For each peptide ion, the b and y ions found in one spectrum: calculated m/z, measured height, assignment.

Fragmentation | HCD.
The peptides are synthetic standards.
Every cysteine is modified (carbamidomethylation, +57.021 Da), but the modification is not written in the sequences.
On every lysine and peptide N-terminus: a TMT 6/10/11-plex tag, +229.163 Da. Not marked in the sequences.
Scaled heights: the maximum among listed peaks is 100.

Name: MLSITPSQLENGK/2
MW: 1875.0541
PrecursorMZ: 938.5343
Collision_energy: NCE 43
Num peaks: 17
361.211 100 b1
376.276 26 y1
433.297 69 y2
474.295 56 b2
547.340 19 y3
561.327 91 b3
658.375 2 y10^2+
674.411 21 b4
676.383 8 y4
775.459 16 b5
789.467 5 y5
917.525 2 y6
959.543 1 b7
1004.557 2 y7
1087.602 1 b8
1101.610 5 y8
1202.658 1 y9

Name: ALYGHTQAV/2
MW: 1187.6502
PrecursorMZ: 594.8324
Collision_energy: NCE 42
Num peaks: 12
118.086 5 y1
189.123 2 y2
301.207 26 b1
386.221 23 b5^2+
414.291 30 b2
436.745 24 b6^2+
500.774 3 b7^2+
536.293 1 b8^2+
577.355 32 b3
634.376 100 b4
771.435 7 b5
872.483 1 b6

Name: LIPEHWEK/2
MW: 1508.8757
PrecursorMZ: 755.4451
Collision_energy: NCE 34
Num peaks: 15
343.254 94 b1
376.276 31 y1
414.732 10 y4^2+
456.338 100 b2
505.318 21 y2
527.780 18 y6^2+
584.322 11 y7^2+
682.434 13 b4
691.398 31 y3
819.493 9 b5
828.457 23 y4
957.499 6 y5
1054.552 96 y6
1134.615 5 b7
1167.636 12 y7

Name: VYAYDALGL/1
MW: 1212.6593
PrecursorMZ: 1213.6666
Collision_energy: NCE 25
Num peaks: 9
329.239 22 b1
492.302 24 b2
563.339 33 b3
726.402 33 b4
841.429 100 b5
885.435 5 y8
912.466 72 b6
1025.551 99 b7
1082.572 31 b8